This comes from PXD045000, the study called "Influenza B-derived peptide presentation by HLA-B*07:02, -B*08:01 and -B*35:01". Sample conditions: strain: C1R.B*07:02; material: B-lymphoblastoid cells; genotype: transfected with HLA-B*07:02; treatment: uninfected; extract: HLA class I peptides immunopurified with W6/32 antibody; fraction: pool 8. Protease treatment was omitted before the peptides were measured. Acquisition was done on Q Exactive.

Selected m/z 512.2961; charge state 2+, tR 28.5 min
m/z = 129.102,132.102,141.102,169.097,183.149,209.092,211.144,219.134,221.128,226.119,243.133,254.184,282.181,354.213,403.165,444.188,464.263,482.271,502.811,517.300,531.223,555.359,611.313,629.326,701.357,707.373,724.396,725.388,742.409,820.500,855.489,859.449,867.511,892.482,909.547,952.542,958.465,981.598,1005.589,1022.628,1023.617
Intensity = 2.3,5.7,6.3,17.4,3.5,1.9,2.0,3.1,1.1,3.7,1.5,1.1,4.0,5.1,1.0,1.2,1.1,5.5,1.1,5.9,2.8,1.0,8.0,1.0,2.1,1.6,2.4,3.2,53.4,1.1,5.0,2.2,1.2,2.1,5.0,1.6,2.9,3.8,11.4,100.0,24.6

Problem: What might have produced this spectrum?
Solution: APIPQKQEI
Assignment confidence: confident
Competing matches: n/a

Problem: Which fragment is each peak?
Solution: 742.41 [y6], 169.10 [b2], 611.31 [int PQKQE], 141.10 [a2], 517.30 [y4], 132.10 [y1], 482.27 [int PQKQ], 354.21 [int PQK], 855.49 [y7], 282.18 [b3], 725.39 [y6-17], 724.40 [y6-18], 892.48 [b8], 952.54 [y8], 243.13 [y2-18], 254.18 [a3]

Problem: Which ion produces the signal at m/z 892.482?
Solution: The signal at m/z 892.482 corresponds to b8, namely the first 8 residues (APIPQKQE), charge 1+.

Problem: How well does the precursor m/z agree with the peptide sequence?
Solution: Calculation gives m/z 512.2953, hence an error of +1.6 ppm.